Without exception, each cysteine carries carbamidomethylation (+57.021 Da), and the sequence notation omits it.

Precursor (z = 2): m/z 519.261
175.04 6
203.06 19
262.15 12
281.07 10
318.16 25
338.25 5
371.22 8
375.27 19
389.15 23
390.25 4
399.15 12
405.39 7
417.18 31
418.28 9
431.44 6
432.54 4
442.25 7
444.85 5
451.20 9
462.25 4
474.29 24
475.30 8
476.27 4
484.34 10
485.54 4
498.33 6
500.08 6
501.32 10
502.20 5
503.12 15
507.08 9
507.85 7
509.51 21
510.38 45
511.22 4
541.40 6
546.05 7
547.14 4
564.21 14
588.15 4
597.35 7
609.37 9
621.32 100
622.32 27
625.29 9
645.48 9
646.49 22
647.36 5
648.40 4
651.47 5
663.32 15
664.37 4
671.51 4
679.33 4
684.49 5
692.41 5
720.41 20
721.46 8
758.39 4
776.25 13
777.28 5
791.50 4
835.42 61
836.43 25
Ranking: {"SDDVFVLDK": "secure"}
Modified residues: none | Elemental formula: C46H72N10O17 | Theoretical neutral mass: 1036.5077 Da | Matched intensity: 65% | Bonds covered: 6 of 8 | Residues the ladder does not order: S1-D2, D8-K9
Explained peaks:
  621.32 y5
  835.42 y7
  510.38 precursor-H2O(2+)
  417.18 b4
  622.32 y5 M+1
  318.16 b3
  836.43 y7 M+1
  474.29 y4
  389.15 a4
  720.41 y6
  375.27 y3
  203.06 b2
  663.32 b6
  564.21 b5
  776.25 b7
  399.15 b4-H2O
  262.15 y2
  418.28 b4 M+1
  475.30 y4 M+1
  721.46 y6 M+1
  175.04 a2
  777.28 b7 M+1
  758.39 b7-H2O
  664.37 b6 M+1

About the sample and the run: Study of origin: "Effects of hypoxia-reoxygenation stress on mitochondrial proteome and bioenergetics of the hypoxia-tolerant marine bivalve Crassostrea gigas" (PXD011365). The sample was taken from Magallana gigas. Sample conditions: material: gill mitochondria; extract: phosphoprotein-enriched mitochondrial proteins. The digest was prepared with trypsin. Low-resolution MS/MS; allow 0.5 m/z on fragment masses.